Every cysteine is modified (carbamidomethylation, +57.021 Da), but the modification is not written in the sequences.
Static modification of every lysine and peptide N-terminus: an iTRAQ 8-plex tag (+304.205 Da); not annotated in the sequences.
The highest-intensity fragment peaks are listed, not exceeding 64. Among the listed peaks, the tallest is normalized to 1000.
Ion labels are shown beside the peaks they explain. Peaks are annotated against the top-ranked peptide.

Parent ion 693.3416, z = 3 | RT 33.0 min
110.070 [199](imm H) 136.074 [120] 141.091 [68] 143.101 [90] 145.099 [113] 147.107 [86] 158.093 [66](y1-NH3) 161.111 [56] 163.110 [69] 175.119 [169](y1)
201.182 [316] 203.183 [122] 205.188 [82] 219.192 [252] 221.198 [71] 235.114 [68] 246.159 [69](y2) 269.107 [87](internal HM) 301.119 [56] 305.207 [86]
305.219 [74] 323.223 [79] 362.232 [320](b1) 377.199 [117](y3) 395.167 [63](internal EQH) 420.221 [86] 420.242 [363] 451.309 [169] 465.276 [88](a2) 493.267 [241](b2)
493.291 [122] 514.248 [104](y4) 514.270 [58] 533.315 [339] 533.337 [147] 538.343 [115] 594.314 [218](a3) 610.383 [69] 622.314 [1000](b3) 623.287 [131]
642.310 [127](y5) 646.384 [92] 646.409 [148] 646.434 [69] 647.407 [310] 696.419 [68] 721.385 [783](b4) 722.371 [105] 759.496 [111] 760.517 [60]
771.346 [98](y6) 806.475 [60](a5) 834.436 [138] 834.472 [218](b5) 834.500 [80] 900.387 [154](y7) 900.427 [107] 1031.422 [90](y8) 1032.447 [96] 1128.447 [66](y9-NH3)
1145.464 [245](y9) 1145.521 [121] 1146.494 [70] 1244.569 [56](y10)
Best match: GMEVLVNMEEQHMAR [firm]
Modified residues: only the fixed ones
Theoretical neutral mass: 2077.0062 Da
Precursor mass error: -1.5 ppm
Intensity explained: 48%
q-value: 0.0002
From protein: BAHD acyltransferase (Ahy_B03g061847, A0A444ZS56)
Position in protein: 397-411

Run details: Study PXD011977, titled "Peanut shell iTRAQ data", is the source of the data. The origin of the sample is Arachis hypogaea. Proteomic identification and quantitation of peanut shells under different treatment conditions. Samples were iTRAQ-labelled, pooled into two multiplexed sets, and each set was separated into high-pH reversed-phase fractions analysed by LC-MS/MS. Recorded for this sample: run type: fraction series; material: shell; extract: high-pH reversed-phase peptide fraction; itraq channels: mixed treatment conditions. Peptides were generated by digestion with trypsin. Source instrument: TripleTOF 5600.